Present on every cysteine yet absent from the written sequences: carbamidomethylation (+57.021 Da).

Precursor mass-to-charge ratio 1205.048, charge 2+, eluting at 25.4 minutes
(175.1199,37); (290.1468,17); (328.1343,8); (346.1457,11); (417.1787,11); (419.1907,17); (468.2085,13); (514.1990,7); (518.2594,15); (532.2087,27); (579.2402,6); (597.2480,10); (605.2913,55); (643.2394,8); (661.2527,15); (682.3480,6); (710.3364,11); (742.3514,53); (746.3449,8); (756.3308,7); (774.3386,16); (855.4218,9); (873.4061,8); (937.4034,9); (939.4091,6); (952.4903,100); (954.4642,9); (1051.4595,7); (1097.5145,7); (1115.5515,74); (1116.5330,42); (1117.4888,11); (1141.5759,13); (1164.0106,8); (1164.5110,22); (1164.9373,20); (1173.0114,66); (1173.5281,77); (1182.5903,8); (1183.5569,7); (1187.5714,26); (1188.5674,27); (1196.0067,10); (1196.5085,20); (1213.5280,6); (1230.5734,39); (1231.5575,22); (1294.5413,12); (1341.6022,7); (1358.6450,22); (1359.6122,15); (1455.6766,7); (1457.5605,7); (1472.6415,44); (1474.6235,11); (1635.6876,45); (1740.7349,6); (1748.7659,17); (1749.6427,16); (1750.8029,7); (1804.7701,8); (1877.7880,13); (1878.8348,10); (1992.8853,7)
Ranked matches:
1) PTM[+15.9949]ADELYNQDYPIHSVEDR - 75%
2) P[+15.9949]TMADELYNQDYPIHSVEDR - 20%
Observed mass: 2408.081 Da
Assignments, taking the likeliest candidate:
175.1199 y1
290.1468 y2
328.1343 b3-H2O
346.1457 b3
417.1787 b4
419.1907 y3
468.2085 b5-CH4SO
514.1990 b5-H2O
518.2594 y4
532.2087 b5
605.2913 y5
643.2394 b6-H2O
661.2527 b6
710.3364 b7-CH4SO
742.3514 y6
746.3449 a7
756.3308 b7-H2O
774.3386 b7
873.4061 b8-CH4SO
937.4034 b8
952.4903 y8
1115.5515 y9
1230.5734 y10
1294.5413 b11
1341.6022 y11-NH3
1358.6450 y11
1992.8853 y16

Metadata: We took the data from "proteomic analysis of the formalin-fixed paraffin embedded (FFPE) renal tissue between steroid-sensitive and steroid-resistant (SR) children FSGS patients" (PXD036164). Species: Homo sapiens. The sample: material: kidney biopsy, formalin-fixed paraffin-embedded; clinical group: focal segmental glomerulosclerosis (children). enzyme=trypsin. Precursors were fragmented using HCD; instrument: Q Exactive HF.